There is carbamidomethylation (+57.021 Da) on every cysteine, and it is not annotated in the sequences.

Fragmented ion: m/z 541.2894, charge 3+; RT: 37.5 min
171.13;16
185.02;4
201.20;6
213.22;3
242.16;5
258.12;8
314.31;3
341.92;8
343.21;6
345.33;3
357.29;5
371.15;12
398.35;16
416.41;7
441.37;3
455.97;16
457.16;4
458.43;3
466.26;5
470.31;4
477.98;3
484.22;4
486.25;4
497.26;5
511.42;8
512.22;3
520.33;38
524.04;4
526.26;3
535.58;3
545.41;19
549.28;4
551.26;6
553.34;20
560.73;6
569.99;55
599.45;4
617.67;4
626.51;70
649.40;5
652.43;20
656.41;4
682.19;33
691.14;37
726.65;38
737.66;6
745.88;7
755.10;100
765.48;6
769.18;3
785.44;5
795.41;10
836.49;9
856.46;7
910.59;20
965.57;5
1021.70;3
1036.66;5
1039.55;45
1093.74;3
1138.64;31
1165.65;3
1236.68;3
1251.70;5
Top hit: LGAELVEDLHEALGR (confidence 99%)
Modifications: none
Precursor error: -0.5 ppm
Bonds covered: 12 of 14
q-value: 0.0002
Ion assignments: y3+ 345.33; y4+ 416.41; y5+ 545.41; y6+ 682.19; y6++ 341.92; y7+ 795.41; y8+ 910.59; y8++ 455.97; y9+ 1039.55; y9++ 520.33; y10+ 1138.64; y10++ 569.99; y11+ 1251.70; y11++ 626.51; y12++ 691.14; y13++ 726.65; y14++ 755.10; b2+ 171.13; b3+ 242.16; b4+ 371.15; b5+ 484.22; b5-H2O+ 466.26; y7++ or y4-H2O+ 398.35

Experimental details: Sample conditions: run type: fraction series; organism: Candidatus Nanohaloarchaeum antarcticus with Halorubrum lacusprofundi (enrichment co-culture); material: cells (whole cell protein extract); extract: SDS-PAGE gel slice, in-gel trypsin digest; fraction: gel slice 52-95 kDa. Enzyme: trypsin. Note that the instrument was Orbitrap Fusion Lumos. MS2 resolution: low (0.5 m/z tolerance).